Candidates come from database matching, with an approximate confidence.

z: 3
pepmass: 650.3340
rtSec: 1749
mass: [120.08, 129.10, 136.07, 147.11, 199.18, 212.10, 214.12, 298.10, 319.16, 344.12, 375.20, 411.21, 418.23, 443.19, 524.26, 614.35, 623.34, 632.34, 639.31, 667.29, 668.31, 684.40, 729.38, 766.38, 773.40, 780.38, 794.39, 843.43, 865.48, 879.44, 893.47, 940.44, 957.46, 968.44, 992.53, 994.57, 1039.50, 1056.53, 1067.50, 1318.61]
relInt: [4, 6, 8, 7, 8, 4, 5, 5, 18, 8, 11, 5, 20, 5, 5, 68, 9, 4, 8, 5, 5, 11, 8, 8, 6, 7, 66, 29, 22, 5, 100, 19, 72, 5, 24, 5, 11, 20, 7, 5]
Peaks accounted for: 893.47 (b8), 957.46 (y9), 614.35 (y6), 794.39 (b7), 843.43 (y8), 992.53 (b9), 418.23 (y4), 1056.53 (y10), 940.44 (y9-NH3), 319.16 (y3), 1039.50 (y10-NH3), 623.34 (b5), 199.18 (a2), 729.38 (y7), 766.38 (b14(2+)), 344.12 (internal NND), 147.11 (y1), 524.26 (b4), 214.12 (internal NV), 1318.61 (b12-NH3), 443.19 (internal VNND)
ID: LIC(cam)HVGNVVNNDPVVGDK
Assignment confidence: 0.99
Not ruled out: nothing close
PTMs: carbamidomethylation on C3
Elemental formula: C83H137N25O27S
Neutral mass: 1947.980 Da

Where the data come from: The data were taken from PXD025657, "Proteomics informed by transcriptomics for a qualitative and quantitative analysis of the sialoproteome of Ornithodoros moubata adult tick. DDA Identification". Source species: Ornithodoros moubata. Conditions of this sample: material: saliva; time: adult. Proteins were proteolysed with trypsin. Analysis was carried out on TripleTOF 6600.